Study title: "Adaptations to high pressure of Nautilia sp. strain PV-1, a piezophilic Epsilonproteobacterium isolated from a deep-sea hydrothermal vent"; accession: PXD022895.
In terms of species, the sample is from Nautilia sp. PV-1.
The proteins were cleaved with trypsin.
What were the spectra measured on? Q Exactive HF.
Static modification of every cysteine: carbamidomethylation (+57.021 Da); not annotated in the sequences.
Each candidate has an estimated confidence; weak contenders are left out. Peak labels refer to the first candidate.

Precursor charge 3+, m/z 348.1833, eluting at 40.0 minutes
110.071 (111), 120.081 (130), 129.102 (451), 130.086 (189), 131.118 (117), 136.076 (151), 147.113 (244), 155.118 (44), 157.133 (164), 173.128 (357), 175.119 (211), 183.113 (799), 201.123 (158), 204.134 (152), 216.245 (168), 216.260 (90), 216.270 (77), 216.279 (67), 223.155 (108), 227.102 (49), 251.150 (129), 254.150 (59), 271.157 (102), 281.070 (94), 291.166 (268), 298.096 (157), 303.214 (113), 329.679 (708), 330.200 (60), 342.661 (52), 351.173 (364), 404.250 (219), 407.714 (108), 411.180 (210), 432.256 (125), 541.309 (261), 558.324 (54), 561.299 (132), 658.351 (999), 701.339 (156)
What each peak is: 129.102 [y1-H2O], 351.173 [y6++], 291.166 [y3], 541.309 [y5], 147.113 [y1], 404.250 [y4], 411.180 [internal LCH], 130.086 [y1-NH3], 201.123 [a2], 701.339 [y6], 204.134 [y2], 110.071 [imm H], 407.714 [y7++], 271.157 [y5++], 342.661 [y6-NH3++]
Best candidate: EVLCHISGK
Probability: 99%
Formula: C44H75N13O14S | Explained intensity: 37% | Bond coverage: 7 of 8 | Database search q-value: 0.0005 | Source protein: Translation initiation factor IF-1 (infA, B9L6L2) | Residues the ladder does not order: E1-V2